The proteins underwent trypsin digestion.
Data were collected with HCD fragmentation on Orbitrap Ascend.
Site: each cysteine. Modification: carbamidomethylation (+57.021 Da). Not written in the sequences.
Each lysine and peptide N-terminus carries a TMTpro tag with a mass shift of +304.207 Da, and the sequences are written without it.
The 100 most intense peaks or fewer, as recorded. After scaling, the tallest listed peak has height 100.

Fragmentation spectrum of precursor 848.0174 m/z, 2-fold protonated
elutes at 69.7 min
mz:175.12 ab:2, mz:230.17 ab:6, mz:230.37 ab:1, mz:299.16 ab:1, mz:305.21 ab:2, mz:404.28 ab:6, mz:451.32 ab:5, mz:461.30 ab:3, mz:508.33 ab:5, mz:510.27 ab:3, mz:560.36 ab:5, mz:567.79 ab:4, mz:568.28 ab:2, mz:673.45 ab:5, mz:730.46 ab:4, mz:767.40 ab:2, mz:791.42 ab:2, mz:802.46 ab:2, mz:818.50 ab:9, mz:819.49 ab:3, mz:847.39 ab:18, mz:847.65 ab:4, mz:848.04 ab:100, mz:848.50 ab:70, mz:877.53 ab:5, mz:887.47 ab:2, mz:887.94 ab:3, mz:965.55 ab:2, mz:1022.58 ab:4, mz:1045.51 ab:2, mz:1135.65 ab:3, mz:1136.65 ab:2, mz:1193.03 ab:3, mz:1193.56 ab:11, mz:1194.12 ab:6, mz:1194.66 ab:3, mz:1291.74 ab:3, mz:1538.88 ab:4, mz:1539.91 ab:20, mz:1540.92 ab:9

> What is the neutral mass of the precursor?
Subtract 1.00728 from the m/z and multiply the result by 2: 1694.020 Da.

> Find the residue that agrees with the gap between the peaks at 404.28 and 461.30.
The interval measures 57.02 and matches glycine (G), residue mass 57.02.

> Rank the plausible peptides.
VGVIGFPNVGK, very strong

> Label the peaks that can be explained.
* 818.50 = y5
* 404.28 = b1
* 560.36 = b3
* 451.32 = y1
* 673.45 = b4
* 508.33 = y2
* 877.53 = b6
* 1022.58 = y7
* 730.46 = b5
* 1135.65 = y8
* 1291.74 = y10
* 461.30 = b2
* 305.21 = tag ion
* 1136.65 = y8 13C
* 965.55 = y6

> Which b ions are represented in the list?
b1, b2, b3, b4, b5 and b6.

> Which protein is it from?
Guanine nucleotide-binding protein-like 3 (GNL3, Q9BVP2, Homo sapiens), residues 257 to 267; it is shared, with other genes numbering 1.